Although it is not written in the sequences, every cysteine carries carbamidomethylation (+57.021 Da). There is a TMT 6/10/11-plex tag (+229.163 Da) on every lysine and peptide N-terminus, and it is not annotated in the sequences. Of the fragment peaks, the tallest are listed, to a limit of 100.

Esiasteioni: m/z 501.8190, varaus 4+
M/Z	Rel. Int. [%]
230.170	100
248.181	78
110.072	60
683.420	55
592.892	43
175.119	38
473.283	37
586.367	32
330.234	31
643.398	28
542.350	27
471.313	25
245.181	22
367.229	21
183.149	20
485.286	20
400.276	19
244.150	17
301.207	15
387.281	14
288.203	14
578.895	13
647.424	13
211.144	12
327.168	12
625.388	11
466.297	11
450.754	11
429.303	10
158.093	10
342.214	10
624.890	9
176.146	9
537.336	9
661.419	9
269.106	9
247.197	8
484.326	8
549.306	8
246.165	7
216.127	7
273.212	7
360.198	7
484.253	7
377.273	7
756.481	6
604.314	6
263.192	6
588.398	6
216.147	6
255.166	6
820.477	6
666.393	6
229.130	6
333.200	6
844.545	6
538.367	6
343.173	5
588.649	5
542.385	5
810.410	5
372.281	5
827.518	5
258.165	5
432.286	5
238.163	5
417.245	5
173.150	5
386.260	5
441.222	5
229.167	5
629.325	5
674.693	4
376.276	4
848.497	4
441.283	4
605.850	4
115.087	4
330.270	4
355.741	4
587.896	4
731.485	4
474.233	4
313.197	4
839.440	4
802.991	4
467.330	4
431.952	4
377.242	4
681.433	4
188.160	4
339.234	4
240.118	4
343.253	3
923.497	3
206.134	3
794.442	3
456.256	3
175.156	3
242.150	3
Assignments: y1 at 175.119, y3 at 360.198, y4 at 473.283, y5 at 586.367, y6 at 683.420, y6^2 at 342.214, y7 at 820.477, y9^2 at 624.890, y10^2 at 681.433, y13^2 at 802.991, b1 at 301.207, b2 at 400.276, b3 at 471.313, b4 at 542.350, b5 at 643.398, b6 at 756.481, b7 at 827.518, b8^2 at 592.892, b9^2 at 661.419, b9^3 at 441.283, y1-NH3 at 158.093, y2-NH3 at 229.130, y3-NH3 at 343.173, y4-NH3 at 456.256, y6-NH3 at 666.393, b5-H2O at 625.388, a1 at 273.212, a2 at 372.281, internal-PL-CO at 183.149, internal-PL at 211.144, internal-VAA at 242.150, internal-AK at 429.303, internal-LAK at 542.385, imm(H) at 110.072, cleaved tag at 230.170
Leading candidate: AVAATLAKHPLLNAR
Assignment confidence: 0.99
PTMs: only the fixed ones
Bonds covered: 13 of 14
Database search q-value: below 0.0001
Observed mass: 2003.247 Da

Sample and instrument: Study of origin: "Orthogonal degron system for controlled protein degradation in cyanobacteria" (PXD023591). The sample material stems from Synechococcus elongatus PCC 7942 = FACHB-805. Sample conditions: strain: PCC 7942; method: TMT labelling, nanoLC-MS/MS Q Exactive HF-X, HCD DDA; mixed conditions: uninduced, 2 h induced, 4 h induced degron system (3 replicates each). The protein sample was treated with trypsin for digestion.